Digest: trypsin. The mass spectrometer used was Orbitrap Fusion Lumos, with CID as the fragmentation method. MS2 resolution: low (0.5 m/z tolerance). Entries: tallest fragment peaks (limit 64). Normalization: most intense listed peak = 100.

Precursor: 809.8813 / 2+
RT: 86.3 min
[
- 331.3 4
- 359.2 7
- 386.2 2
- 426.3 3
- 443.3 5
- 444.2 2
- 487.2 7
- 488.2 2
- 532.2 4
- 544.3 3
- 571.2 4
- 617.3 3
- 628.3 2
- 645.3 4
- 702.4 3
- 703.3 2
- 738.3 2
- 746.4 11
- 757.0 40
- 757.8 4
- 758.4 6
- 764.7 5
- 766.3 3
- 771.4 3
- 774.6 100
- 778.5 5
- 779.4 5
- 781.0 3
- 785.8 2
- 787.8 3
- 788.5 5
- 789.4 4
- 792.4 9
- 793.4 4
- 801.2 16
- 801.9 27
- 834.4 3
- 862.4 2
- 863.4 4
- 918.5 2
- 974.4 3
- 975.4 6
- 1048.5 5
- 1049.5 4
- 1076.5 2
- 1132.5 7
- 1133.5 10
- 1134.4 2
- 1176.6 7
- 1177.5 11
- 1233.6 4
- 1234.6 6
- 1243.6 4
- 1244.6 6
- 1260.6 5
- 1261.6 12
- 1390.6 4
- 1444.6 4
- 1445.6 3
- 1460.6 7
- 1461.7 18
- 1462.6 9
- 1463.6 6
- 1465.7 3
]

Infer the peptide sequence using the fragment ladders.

Neutral mass 1617.748 Da (precursor m/z 809.8813, 2+).

y fragments, read from the C-terminus, starting with one water and one proton (19.018):
y? 386.2: +367.2 = a gap (residues unknown)
y? 443.3: +57.1 = G
y? 571.2: +127.9 = Q
y? 974.4: +403.2 = a gap (residues unknown)
y? 1132.5: +158.1 = a gap that fits A + S, or G + T (order open)
y? 1260.6: +128.1 = Q
Intact peptide (MH+) less the final y ion: 358.2 = E with the terminal +229.16

b series, N-terminal end first, starting from the mass of a proton (1.007):
b1 359.2: +358.2 = E with the terminal +229.16
b2 487.2: +128.0 = Q
b3 544.3: +57.1 = G
b4 645.3: +101.0 = T
b5 702.4: +57.1 = G
b6 862.4: +160.0 = C(+57.02)
b7 1048.5: +186.1 = W
b8 1176.6: +128.1 = Q
b9 1233.6: +57.0 = G
b11 1444.6: +211.0 = a gap that fits N + P (order open)
Last b ion to MH+ minus water: 156.1 = R

Reading, N- to C-terminus: [+229.1629]-EQGTGC[+57.0215]WQG[gap 211.0]R (unresolved stretches are given as masses).

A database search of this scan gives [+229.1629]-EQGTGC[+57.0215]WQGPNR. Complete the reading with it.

- PN: calculated 211.096, observed 211.0
Calculated mass 1617.752 Da; observed 1617.748 Da.

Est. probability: 99%
Assignments:
331.3  a(1)
359.2  b(1)
386.2  y(3)
426.3  y(4)-NH3
443.3  y(4)
487.2  b(2)
488.2  b(2) M+1
544.3  b(3)
571.2  y(5)
617.3  a(4)
628.3  b(4)-NH3
645.3  b(4)
702.4  b(5)
801.2  prec-H2O++
834.4  a(6)
862.4  b(6)
974.4  y(8)
1048.5  b(7)
1049.5  b(7) M+1
1132.5  y(10)
1176.6  b(8)
1233.6  b(9)
1243.6  y(11)-NH3
1260.6  y(11)
1444.6  b(11)
1445.6  b(11) M+1